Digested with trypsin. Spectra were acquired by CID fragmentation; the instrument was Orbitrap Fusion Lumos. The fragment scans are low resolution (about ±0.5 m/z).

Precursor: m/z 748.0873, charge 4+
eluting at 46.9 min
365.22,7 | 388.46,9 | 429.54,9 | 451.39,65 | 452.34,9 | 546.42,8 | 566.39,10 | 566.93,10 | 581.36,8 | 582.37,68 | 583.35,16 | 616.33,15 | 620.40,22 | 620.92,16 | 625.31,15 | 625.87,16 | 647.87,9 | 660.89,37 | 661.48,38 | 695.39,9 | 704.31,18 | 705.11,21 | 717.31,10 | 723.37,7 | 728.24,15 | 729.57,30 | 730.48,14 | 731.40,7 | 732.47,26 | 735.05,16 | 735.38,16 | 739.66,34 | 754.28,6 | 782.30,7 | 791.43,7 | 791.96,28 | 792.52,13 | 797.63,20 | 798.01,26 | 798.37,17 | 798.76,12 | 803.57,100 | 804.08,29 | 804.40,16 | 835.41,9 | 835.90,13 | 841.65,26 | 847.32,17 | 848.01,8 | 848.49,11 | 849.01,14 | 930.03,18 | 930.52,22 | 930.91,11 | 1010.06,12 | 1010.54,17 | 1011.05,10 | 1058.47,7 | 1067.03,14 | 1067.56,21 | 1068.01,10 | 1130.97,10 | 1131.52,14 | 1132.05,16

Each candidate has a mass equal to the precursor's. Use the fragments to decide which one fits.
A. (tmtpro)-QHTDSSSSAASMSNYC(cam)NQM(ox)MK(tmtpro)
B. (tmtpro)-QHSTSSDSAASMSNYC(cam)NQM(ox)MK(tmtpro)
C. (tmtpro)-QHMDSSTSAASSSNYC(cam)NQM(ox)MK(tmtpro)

The answer is (tmtpro)-QHMDSSTSAASSSNYC(cam)NQM(ox)MK(tmtpro), option C. Compare the matched b and y ions: 16 for A, 15 for B and 21 for C.

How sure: 90%
Runners-up: (tmtpro)-QHMDSSTSAASSSNYC(cam)NQMM(ox)K(tmtpro): 10%
Peak annotations for the leading candidate:
y3++: 365.22
y1: 451.39
y1 isotope: 452.34
b7++: 546.42
y2: 582.37
y2 isotope: 583.35
b9++: 625.31
b10++: 660.89
b11++: 704.31
y3: 729.57
y3 isotope: 730.48
b13++: 791.43
b4-H2O: 798.37
y11++: 835.41
b15++: 930.03
b16++: 1010.06
b17++: 1067.03
b18++: 1130.97
y6: 1131.52